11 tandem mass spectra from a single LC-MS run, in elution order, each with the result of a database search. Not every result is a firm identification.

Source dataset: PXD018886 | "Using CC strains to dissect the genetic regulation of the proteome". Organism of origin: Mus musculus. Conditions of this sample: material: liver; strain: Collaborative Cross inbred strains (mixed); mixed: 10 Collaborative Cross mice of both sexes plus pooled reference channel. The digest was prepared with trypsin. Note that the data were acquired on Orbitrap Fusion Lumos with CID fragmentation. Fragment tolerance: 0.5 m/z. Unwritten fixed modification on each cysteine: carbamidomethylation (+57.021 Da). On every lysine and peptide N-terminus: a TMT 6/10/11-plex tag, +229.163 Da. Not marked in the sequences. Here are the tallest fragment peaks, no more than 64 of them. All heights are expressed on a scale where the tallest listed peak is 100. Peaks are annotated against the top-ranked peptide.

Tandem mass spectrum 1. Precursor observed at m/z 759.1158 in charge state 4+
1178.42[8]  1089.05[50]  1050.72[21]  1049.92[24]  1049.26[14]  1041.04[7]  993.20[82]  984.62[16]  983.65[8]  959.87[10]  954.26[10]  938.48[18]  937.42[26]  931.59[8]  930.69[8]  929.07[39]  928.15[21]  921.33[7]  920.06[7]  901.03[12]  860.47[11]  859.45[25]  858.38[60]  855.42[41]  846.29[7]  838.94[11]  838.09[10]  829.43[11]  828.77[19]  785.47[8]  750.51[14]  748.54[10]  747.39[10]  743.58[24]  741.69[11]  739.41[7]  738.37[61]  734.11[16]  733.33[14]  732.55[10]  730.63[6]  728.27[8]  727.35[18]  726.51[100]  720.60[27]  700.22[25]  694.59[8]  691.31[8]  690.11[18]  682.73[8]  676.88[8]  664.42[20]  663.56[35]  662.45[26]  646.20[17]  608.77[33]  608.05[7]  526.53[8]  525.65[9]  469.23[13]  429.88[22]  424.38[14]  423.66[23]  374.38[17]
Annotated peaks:
429.88 → y7^2+
608.77 → y8^2+
646.20 → y5
663.56 → b9^2+
690.11 → y9^2+
733.33 → y10^2+
855.42 → y12^2+
858.38 → y7
859.45 → y7 isotope
901.03 → b13-18^2+
937.42 → b6
938.48 → b6 isotope
1049.26 → y15^2+
Candidate peptides: {"NGNYCVLQM[Oxidation]DQSYKPDENEVR": 0.99}
Mods: oxidation on M9
Bond coverage: 7 of 20
Protein: Bifunctional purine biosynthesis protein ATIC (Atic, Q9CWJ9)
Location: 359-379
Organism: Mus musculus

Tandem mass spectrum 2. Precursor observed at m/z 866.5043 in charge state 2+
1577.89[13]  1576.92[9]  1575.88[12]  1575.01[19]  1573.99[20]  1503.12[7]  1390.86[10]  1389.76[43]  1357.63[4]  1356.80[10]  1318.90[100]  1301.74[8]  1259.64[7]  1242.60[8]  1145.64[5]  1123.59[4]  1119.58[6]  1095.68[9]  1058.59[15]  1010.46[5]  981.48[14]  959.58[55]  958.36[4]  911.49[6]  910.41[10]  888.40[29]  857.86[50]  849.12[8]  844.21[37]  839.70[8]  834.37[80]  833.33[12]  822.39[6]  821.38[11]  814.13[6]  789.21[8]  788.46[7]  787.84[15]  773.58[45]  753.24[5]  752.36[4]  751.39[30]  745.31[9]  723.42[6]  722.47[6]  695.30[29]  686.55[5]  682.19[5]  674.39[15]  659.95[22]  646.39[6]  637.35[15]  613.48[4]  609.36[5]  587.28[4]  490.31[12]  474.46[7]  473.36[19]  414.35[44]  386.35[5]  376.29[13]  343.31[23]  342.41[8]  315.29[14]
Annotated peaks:
315.29 → a1
343.31 → b1
376.29 → y1
386.35 → a2
414.35 → b2
473.36 → y2-17
474.46 → y2-17 isotope
490.31 → y2
637.35 → y3
646.39 → a4
659.95 → y9^2+
674.39 → b4
695.30 → y10^2+
751.39 → y4
752.36 → y4 isotope
773.58 → b5
857.86 → parent-18^2+
888.40 → y5
959.58 → y6
981.48 → b7
1058.59 → y7
1095.68 → b8
1242.60 → b9
1301.74 → y9-17
1318.90 → y9
1356.80 → b10
1357.63 → b10 isotope
1389.76 → y10
1390.86 → y10 isotope
Candidate peptides: {"IAPYVAHNFNK": 0.99}
Mods: only the fixed ones
Bond coverage: 9 of 10

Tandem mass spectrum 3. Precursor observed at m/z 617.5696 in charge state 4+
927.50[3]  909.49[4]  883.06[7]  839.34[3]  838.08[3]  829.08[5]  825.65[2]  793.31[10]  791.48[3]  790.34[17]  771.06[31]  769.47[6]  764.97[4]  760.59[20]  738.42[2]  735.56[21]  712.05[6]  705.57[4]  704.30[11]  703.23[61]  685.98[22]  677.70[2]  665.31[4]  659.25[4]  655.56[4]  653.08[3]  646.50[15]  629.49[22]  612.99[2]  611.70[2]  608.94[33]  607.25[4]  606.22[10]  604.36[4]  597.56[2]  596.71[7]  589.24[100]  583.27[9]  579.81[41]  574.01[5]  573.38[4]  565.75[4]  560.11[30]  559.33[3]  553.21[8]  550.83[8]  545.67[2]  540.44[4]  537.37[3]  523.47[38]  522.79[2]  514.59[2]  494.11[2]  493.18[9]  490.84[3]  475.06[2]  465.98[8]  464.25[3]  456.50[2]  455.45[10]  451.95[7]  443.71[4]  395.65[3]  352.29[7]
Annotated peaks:
465.98 → b5^2+
493.18 → y4
494.11 → y4 isotope
523.47 → b6^2+
560.11 → b12^3+
579.81 → b7^2+
589.24 → b13^3+ or y5-17
606.22 → y5
607.25 → y5 isotope
629.49 → b8^2+
646.50 → y12-18^2+
665.31 → b3
685.98 → b9^2+
703.23 → y6
704.30 → y6 isotope
735.56 → b10^2+
760.59 → y14-18^2+
769.47 → y14^2+
771.06 → b11^2+
790.34 → y7
791.48 → y7 isotope
793.31 → b4
839.34 → b12^2+
Candidate peptides: {"FCQQHDIVIVAHSPLGTCR": 0.99}
Mods: only the fixed ones
Bond coverage: 13 of 18
Protein: Aldo-keto reductase family 1 member D1 (Akr1d1, Q8VCX1)
Location: 207-225
Organism: Mus musculus

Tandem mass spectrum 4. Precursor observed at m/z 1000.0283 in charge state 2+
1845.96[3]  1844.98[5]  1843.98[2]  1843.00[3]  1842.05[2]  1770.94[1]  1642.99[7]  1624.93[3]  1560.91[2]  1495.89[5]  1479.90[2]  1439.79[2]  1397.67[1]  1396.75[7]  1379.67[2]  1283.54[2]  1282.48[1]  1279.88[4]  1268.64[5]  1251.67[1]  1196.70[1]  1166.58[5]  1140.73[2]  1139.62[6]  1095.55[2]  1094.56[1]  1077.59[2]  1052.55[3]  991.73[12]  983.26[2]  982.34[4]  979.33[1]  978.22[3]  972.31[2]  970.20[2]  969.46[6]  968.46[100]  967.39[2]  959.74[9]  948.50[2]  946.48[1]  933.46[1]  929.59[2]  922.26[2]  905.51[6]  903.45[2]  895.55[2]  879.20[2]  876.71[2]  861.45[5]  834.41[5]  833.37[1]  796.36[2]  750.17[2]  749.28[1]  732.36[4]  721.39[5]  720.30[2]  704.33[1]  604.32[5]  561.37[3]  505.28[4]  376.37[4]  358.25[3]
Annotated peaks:
358.25 → y1-18
376.37 → y1
505.28 → y2
604.32 → b3
732.36 → y4-17
861.45 → y5-17
905.51 → b6
Candidate peptides: {"NLM[Oxidation]LSTSEEMIEK": 0.90}
Mods: oxidation on M3
Bond coverage: 4 of 12
Protein: APOBEC1 complementation factor (A1cf, Q5YD48)
Location: 237-249
Organism: Mus musculus

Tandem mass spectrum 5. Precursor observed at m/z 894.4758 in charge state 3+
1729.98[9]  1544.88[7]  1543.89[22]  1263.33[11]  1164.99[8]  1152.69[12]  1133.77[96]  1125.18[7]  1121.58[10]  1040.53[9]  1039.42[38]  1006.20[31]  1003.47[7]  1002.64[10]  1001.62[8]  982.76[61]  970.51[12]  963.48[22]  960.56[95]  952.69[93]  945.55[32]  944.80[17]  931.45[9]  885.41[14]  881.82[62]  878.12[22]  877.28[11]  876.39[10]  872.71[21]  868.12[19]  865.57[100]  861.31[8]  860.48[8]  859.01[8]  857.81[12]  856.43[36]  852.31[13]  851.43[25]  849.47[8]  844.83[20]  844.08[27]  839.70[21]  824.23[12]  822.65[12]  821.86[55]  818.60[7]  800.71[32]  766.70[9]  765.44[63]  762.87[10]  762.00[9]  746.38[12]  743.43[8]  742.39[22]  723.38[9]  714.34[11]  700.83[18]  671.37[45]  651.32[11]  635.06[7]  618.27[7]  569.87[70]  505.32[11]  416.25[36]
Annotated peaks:
416.25 → b2
569.87 → b9^2+
651.32 → b10^2+
671.37 → y6
700.83 → b11^2+
742.39 → y7
743.43 → y7 isotope
765.44 → b12^2+
821.86 → b13^2+
856.43 → b14-18^2+
865.57 → b14^2+
952.69 → y9
970.51 → b16^2+
1006.20 → b17^2+
1039.42 → y10
1040.53 → y10 isotope
1121.58 → b9-17
1133.77 → y21^2+
1152.69 → y11
1543.89 → y14
1544.88 → y14 isotope
1729.98 → b14
Candidate peptides: {"ADGPRPSLDYVELSPLAPSSPQR": 0.90}
Mods: only the fixed ones
Bond coverage: 9 of 22
Protein: TRIO and F-actin-binding protein (Triobp, Q99KW3)
Location: 1585-1607
Organism: Mus musculus

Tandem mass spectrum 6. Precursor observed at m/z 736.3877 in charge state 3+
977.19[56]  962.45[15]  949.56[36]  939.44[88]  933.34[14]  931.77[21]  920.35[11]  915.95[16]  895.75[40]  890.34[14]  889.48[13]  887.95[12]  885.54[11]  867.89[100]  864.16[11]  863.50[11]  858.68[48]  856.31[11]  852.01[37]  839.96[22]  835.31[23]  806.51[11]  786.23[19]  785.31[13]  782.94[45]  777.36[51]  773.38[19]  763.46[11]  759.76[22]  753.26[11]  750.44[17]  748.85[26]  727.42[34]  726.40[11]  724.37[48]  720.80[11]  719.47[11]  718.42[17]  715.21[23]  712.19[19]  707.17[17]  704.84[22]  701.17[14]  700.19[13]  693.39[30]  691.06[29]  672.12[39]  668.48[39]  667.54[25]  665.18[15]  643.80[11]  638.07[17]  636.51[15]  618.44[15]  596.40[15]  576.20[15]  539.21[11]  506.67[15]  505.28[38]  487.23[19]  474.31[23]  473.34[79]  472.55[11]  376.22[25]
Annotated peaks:
376.22 → y1
473.34 → y2
474.31 → y2 isotope
636.51 → y3
693.39 → y4
773.38 → b5
777.36 → b13-18^2+ or y5-17
867.89 → b14^2+
895.75 → y6
920.35 → b6
Candidate peptides: {"DPM[Oxidation]AIFFTSGTTGYPK": 0.90}
Mods: oxidation on M3
Bond coverage: 7 of 15
Protein: Acyl-coenzyme A synthetase ACSM1, mitochondrial (Acsm1, Q91VA0)
Location: 215-230
Organism: Mus musculus

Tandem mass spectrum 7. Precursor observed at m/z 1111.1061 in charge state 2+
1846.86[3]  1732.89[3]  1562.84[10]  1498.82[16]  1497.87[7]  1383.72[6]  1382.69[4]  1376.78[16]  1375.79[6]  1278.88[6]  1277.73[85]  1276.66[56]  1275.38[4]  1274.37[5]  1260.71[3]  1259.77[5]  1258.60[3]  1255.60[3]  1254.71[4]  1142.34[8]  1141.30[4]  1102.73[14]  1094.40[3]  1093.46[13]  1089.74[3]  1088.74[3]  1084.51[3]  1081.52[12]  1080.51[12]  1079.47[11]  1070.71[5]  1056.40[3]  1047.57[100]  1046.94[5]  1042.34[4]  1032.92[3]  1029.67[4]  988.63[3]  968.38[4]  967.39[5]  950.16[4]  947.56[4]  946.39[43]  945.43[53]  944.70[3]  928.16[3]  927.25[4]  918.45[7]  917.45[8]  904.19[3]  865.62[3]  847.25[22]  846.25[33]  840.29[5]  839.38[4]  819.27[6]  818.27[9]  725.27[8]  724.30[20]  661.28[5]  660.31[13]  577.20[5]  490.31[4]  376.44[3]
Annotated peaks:
490.31 → y2
577.20 → y3
660.31 → b5
661.28 → b5 isotope
724.30 → y4
725.27 → y4 isotope
818.27 → a6
839.38 → y5
846.25 → b6
847.25 → b6 isotope
917.45 → a7
945.43 → b7
967.39 → y6
968.38 → y6 isotope
1080.51 → y7
1254.71 → b10
1255.60 → b10 isotope
1258.60 → y9-18
1276.66 → y9
1375.79 → y10
1382.69 → b11
1497.87 → b12
Candidate peptides: {"SGTGQWVPVLQDFSNK": 0.99}
Mods: only the fixed ones
Bond coverage: 9 of 15
Protein: T-cell immunomodulatory protein (Itfg1, Q99KW9)
Location: 293-308
Organism: Mus musculus

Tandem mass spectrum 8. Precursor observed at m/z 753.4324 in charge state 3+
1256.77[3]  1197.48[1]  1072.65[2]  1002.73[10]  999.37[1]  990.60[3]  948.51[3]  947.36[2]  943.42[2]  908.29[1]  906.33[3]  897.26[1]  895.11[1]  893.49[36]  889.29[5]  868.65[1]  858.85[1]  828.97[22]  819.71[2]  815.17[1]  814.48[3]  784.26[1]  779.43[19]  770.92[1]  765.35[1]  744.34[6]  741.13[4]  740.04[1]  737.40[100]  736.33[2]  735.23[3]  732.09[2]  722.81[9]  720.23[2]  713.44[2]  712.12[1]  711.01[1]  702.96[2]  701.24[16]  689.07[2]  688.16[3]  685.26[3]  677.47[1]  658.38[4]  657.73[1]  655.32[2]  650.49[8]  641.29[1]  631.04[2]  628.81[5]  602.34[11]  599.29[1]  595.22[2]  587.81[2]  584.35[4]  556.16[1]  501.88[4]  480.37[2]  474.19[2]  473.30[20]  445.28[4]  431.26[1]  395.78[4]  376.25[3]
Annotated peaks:
376.25 → y1
395.78 → b4^2+
445.28 → b5^2+
473.30 → y2
474.19 → y2 isotope
501.88 → b6^2+
584.35 → y3-18
602.34 → y3
628.81 → y9^2+
658.38 → b9^2+
685.26 → y10^2+
701.24 → y4
722.81 → b10^2+
735.23 → y11^2+
779.43 → b11^2+
814.48 → y5
828.97 → b12^2+
889.29 → b5
893.49 → b13^2+
1002.73 → b6
1256.77 → y9
Candidate peptides: {"YFHLVLPTDELVEPK": 0.99}
Mods: only the fixed ones
Bond coverage: 9 of 14
Protein: Plexin-D1 (Plxnd1, Q3UH93)
Location: 1673-1687
Organism: Mus musculus

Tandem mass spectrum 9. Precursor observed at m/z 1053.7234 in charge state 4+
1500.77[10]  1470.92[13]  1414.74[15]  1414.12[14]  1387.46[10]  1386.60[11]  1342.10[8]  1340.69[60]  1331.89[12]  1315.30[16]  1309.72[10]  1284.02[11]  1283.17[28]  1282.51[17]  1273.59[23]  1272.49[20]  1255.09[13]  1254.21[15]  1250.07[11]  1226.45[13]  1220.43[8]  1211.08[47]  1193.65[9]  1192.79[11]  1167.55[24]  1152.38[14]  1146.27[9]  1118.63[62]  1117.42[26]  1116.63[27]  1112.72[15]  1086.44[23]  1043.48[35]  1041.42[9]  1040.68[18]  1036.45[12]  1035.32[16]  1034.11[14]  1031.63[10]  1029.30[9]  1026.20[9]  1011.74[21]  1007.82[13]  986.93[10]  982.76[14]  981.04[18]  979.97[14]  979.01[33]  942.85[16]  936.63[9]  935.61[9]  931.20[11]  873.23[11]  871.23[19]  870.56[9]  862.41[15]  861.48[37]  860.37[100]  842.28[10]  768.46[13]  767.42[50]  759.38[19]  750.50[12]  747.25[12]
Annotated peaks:
747.25 → b4
767.42 → b10^2+
842.28 → b5-18 or y14^2+
860.37 → b5
861.48 → b5 isotope
873.23 → y7
979.01 → y17^2+
1086.44 → b7
1116.63 → y19^2+
1254.21 → y22^2+
1272.49 → b8
1282.51 → y23^2+
1386.60 → b9
1387.46 → b9 isotope
Candidate peptides: {"CVEELPEWNFDGSSTFQSEGSNSDMYLHPVAM[Oxidation]FR": 0.70, "CVEELPEWNFDGSSTFQSEGSNSDM[Oxidation]YLHPVAMFR": 0.15}
Protein: Glutamine synthetase (Glul, P15105)
Location: 53-86
Organism: Mus musculus

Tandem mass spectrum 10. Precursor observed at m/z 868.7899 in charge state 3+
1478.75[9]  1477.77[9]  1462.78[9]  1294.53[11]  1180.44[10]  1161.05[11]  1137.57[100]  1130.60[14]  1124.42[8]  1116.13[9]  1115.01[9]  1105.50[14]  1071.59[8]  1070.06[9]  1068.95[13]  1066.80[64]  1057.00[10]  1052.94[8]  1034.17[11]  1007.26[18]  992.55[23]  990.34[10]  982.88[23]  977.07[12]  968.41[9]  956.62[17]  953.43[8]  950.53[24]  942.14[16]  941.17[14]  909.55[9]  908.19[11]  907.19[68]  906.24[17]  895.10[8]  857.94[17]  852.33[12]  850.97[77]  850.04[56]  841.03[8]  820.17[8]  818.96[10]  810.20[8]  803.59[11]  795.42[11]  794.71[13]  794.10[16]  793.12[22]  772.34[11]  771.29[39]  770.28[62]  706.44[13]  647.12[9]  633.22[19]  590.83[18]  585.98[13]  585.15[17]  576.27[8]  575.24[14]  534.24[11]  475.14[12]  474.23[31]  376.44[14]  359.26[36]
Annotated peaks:
359.26 → y3
474.23 → y4
475.14 → y4 isotope
575.24 → y5
647.12 → b10^2+
706.44 → y6
770.28 → b5 or y13^2+
793.12 → y7
841.03 → b13-18^2+
850.04 → b13^2+
906.24 → y8 or b14^2+
941.17 → b15-18^2+
1057.00 → b17-18^2+
Candidate peptides: {"VQDVVPQALLDQYLSMTDPSR": 0.90}
Mods: only the fixed ones
Bond coverage: 7 of 20
Protein: Serine/threonine-protein phosphatase 4 regulatory subunit 1 (Ppp4r1, Q8K2V1)
Location: 614-634
Organism: Mus musculus

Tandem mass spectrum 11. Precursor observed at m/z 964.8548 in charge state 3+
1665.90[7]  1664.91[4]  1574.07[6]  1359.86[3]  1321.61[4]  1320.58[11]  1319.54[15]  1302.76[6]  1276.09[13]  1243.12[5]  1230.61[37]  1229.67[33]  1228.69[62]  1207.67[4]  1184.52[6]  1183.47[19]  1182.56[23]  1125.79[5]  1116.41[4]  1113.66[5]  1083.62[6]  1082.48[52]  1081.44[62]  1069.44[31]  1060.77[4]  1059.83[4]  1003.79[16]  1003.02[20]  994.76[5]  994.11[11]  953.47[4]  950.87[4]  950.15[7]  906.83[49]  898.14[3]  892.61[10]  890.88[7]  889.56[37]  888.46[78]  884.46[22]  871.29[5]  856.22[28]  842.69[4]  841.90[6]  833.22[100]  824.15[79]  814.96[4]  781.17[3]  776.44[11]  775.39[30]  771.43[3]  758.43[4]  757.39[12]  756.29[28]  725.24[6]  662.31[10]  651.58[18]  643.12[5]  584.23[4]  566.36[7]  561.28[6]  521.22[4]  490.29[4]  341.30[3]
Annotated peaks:
490.29 → b2
561.28 → b3
643.12 → y5
651.58 → y11-18^2+ or y11-17^2+
662.31 → b4
756.29 → y6
775.39 → b5
776.44 → b5 isotope
833.22 → y14^2+
856.22 → b13^2+
871.29 → y7
888.46 → b6
889.56 → b6 isotope
890.88 → y15^2+
906.83 → b14^2+
994.11 → y17-18^2+
1003.02 → y17^2+
1069.44 → b17^2+
1081.44 → y9
1082.48 → y9 isotope
1113.66 → b8
1125.79 → b18^2+
1182.56 → y10
1183.47 → y10 isotope
1228.69 → b9
1229.67 → b9 isotope
1276.09 → y22^2+
1319.54 → y11
1320.58 → y11 isotope
1359.86 → b22^2+
Candidate peptides: {"LFATLLPQDPTFHTPLDLYAYAR": 0.99}
Mods: only the fixed ones
Bond coverage: 15 of 22
Protein: Galectin-3-binding protein (Lgals3bp, Q07797)
Location: 246-268
Organism: Mus musculus